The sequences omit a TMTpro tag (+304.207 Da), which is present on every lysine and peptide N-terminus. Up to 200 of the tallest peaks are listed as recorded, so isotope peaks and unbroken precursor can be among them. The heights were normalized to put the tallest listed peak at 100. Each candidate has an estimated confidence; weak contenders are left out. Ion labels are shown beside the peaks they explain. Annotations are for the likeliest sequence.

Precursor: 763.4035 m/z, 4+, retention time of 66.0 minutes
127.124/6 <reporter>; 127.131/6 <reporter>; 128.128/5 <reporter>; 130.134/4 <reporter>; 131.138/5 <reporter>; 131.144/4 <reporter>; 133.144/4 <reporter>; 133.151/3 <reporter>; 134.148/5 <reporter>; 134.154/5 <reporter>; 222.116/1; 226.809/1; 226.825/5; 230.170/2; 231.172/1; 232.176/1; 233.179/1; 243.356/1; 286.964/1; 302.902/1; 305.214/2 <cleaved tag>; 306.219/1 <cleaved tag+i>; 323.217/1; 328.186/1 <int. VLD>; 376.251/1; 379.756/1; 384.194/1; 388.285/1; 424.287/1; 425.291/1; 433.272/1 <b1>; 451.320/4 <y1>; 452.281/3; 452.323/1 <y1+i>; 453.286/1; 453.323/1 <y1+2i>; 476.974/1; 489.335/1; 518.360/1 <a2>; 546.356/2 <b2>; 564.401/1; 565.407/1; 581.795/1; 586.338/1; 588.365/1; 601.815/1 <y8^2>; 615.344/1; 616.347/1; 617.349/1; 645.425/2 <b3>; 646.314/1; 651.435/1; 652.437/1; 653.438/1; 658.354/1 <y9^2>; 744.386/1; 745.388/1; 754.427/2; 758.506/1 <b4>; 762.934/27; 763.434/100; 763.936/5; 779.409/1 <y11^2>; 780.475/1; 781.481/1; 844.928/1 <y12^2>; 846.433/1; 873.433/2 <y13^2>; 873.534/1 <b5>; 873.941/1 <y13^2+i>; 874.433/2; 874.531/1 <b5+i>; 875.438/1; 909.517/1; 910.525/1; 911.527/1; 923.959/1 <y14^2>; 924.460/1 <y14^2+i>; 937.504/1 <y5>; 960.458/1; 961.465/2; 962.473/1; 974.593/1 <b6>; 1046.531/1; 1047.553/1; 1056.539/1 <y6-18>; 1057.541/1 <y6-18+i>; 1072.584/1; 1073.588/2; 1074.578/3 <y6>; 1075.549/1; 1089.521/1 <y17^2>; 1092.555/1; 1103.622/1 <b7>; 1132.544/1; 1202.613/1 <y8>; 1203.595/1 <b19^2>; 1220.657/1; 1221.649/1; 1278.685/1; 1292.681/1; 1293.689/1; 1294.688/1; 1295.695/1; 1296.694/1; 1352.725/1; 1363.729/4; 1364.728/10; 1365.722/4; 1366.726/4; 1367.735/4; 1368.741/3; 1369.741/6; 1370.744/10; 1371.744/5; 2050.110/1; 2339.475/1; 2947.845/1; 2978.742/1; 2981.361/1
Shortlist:
1) QIVLDTETTGMNQIGAHYEGHK, probability 99%
Molecular formula: C120[13C]14H214N32[15N]4O42S
Mass error: +2.0 ppm
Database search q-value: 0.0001
Stretches of unproven order: N12-Q13, G15-A16, Y18-E19, G20-H21
Probable second peptide in the scan: FYEESLK (2+, m/z 762.43): y2 564.401, b2 615.344, y3 651.435, b3 744.386, y4 780.475, y5 909.517, b5 960.458, y6 1072.584

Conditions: Enzyme used for proteolysis: trypsin. Mass spectrometer: Orbitrap Fusion Lumos.